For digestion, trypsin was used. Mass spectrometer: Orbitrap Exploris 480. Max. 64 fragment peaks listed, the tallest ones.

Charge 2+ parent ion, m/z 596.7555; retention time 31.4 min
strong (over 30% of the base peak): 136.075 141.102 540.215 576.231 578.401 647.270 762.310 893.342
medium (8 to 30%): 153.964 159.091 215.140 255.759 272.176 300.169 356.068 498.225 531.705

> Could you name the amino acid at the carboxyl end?
Arginine, i.e. R.

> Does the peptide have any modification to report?
Yep: methylthio (MMTS) blocking on C8.

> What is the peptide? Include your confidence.
  IWMDHVSC[Methylthio]R (prob. 99%)

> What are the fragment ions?
159.09 → Imm-W
272.18 → a2
300.17 → b2
531.71 → y8-NH3++
540.22 → y8++
647.27 → y5
762.31 → y6
893.34 → y7